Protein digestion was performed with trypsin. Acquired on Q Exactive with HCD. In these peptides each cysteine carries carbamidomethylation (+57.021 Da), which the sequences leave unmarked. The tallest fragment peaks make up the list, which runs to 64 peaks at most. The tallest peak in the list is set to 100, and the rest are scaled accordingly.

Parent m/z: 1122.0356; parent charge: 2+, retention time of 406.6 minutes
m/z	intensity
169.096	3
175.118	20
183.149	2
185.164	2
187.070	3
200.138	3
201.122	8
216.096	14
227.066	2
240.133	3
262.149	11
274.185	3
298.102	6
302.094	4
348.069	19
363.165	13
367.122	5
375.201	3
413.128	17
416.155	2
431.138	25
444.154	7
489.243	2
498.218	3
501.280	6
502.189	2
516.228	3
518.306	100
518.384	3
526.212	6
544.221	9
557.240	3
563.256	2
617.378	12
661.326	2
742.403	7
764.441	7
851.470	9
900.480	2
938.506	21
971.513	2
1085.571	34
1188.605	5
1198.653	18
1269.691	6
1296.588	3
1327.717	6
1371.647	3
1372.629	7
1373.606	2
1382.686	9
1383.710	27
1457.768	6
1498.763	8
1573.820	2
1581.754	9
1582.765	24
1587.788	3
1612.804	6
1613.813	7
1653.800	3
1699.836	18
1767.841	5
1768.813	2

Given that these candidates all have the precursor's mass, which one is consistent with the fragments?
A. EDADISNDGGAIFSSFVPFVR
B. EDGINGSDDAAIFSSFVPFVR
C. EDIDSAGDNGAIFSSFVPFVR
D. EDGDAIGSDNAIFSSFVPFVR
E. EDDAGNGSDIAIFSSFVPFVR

EDADISNDGGAIFSSFVPFVR, labeled A.

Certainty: confident, 99%
Fragment assignments: y1 = 175.12, internal-DA = 187.07, internal-IS = 201.12, b2-H2O = 227.07, y2 = 274.19, b3-H2O = 298.10, internal-DAD = 302.09, b4-H2O = 413.13, b4 = 431.14, y4-NH3 = 501.28, a5 = 516.23, y4 = 518.31, b5-H2O = 526.21, b5 = 544.22, y5 = 617.38, y6 = 764.44, y7 = 851.47, y8 = 938.51, y9 = 1085.57, y10 = 1198.65, y11 = 1269.69, y14 = 1498.76, y15 = 1612.80, y15 isotope = 1613.81, y16 = 1699.84